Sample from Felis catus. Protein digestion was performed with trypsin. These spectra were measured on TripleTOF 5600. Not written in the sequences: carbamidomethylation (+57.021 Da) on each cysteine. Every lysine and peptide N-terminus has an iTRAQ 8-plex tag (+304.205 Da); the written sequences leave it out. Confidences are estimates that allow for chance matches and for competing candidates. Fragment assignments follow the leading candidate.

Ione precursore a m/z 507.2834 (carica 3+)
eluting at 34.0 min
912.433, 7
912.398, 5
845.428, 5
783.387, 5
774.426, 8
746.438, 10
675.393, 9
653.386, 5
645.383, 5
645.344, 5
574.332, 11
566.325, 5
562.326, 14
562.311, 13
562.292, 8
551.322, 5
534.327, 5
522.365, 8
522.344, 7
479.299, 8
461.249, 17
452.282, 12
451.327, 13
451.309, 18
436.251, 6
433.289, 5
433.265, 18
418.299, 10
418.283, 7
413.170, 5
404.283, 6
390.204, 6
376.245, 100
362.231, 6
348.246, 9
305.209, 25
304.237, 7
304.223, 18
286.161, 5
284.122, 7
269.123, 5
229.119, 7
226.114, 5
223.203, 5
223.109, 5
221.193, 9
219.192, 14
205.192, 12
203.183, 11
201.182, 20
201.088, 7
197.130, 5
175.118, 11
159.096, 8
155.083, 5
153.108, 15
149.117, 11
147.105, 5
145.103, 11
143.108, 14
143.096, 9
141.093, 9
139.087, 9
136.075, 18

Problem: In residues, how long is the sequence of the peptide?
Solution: Peptide length = 11 residues.

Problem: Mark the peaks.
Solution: 175.118 -> y1 | 305.209 -> tag ion | 390.204 -> y3 | 433.265 -> b1 | 461.249 -> y4 | 534.327 -> a2 | 562.311 -> b2 | 574.332 -> y5 | 675.393 -> b3 | 746.438 -> b4 | 774.426 -> y7

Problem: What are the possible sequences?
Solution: QELAEAIASQR
Match confidence: near certain

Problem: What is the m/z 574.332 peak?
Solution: That peak, m/z 574.332, is y5: the last 5 residues (IASQR), charge 1+.

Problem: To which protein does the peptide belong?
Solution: Nuclear mitotic apparatus protein 1 N-terminal hook domain-containing protein (NUMA1, A0ABI8A9V2), residues 786 to 796.

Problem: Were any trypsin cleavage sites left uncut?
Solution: The peptide contains none.